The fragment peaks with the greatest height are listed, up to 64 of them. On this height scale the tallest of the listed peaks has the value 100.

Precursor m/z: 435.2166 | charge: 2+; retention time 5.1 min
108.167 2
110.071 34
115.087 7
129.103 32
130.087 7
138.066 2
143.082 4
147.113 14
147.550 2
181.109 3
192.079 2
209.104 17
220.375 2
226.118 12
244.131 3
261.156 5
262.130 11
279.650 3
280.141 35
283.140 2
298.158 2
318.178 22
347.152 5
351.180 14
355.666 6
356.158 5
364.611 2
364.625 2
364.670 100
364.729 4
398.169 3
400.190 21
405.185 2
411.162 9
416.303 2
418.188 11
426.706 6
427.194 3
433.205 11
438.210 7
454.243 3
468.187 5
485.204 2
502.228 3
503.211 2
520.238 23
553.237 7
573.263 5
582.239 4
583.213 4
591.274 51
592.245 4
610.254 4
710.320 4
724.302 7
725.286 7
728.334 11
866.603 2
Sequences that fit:
1. AAHASNGNK - 99%
Modifications: none | Formula: C34H56N14O13 | Precursor error: +4.0 ppm | Explained intensity: 41% | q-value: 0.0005 | Precursor neutral mass: 868.419 Da
Peak labels:
108.167 2 unassigned
110.071 34 immonium H
115.087 7 a2
129.103 32 y1-18
130.087 7 y1-17
138.066 2 unassigned
143.082 4 b2
147.113 14 y1
147.550 2 unassigned
181.109 3 AH-28 internal
192.079 2 unassigned
209.104 17 AH internal
220.375 2 unassigned
226.118 12 unassigned
244.131 3 y2-17
261.156 5 y2
262.130 11 b3-18
279.650 3 unassigned
280.141 35 b3
283.140 2 unassigned
298.158 2 unassigned
318.178 22 y3
347.152 5 unassigned
351.180 14 b4
355.666 6 y7-17^2+
356.158 5 unassigned
364.611 2 unassigned
364.625 2 unassigned
364.670 100 unassigned
364.729 4 unassigned
398.169 3 unassigned
400.190 21 unassigned
405.185 2 unassigned
411.162 9 unassigned
416.303 2 unassigned
418.188 11 unassigned
426.706 6 precursor-17^2+
427.194 3 unassigned
433.205 11 unassigned
438.210 7 b5
454.243 3 unassigned
468.187 5 unassigned
485.204 2 unassigned
502.228 3 y5-17
503.211 2 unassigned
520.238 23 unassigned
553.237 7 unassigned
573.263 5 y6-17
582.239 4 unassigned
583.213 4 unassigned
591.274 51 unassigned
592.245 4 b7-17
610.254 4 unassigned
710.320 4 y7-17
724.302 7 unassigned
725.286 7 unassigned
728.334 11 unassigned
866.603 2 unassigned

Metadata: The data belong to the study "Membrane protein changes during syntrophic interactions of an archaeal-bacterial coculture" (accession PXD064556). Organisms in this study: Nitratidesulfovibrio vulgaris str. Hildenborough and Methanococcus maripaludis S2. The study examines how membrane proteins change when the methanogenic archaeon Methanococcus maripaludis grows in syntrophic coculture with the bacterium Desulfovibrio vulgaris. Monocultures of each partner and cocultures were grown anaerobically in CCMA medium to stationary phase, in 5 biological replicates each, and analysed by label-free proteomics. The sample: treatment: monoculture; material: whole cells; medium: CCMA medium, anaerobic, 37 °C; time: stationary phase. Protein cleavage by trypsin. Data were collected with HCD fragmentation on Orbitrap Exploris 480.